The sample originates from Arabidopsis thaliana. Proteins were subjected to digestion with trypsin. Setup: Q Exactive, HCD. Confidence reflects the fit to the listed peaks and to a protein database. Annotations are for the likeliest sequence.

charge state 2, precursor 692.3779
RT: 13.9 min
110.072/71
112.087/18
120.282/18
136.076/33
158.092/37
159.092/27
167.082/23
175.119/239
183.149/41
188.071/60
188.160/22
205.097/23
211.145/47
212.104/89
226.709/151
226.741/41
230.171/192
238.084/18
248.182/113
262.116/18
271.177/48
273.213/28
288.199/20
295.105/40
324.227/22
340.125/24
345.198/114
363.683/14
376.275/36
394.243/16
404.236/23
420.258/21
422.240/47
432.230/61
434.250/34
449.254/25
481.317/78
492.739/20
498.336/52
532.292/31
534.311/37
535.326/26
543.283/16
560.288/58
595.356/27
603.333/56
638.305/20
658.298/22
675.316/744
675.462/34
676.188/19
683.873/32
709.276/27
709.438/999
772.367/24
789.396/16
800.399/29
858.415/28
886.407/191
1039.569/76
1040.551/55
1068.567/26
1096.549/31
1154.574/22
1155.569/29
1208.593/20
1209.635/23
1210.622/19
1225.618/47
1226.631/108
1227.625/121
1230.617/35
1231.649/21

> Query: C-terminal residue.
R, arginine.

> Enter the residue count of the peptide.
10 amino acid residues.

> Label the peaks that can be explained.
709.438 y6 | 675.316 b4 | 175.119 y1 | 230.171 cleaved tag | 886.407 b6 | 345.198 b1 | 212.104 int(PN) | 481.317 y4-NH3 | 432.230 b2 | 560.288 b3 | 498.336 y4 | 271.177 y2-NH3 | 211.145 int(PL) | 422.240 int(PNPL) | 183.149 int(PL-CO) | 158.092 y1-NH3 | 532.292 a3 | 1096.549 b8 | 858.415 a6 | 595.356 y5-NH3 | 535.326 int(PNPLI) | 1068.567 a8 | 772.367 b5 | 404.236 a2 | 1209.635 b9 | 324.227 int(PLI) | 288.199 y2 | 1210.622 b9 isotope | 112.087 immonium R-NH3

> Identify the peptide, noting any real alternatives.
(+229.16)-DSQDPNPLIR
ID confidence: 0.90

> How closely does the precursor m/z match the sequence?
By calculation the m/z is 692.3751, which means an error of +4.0 ppm.

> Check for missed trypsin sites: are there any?
Zero.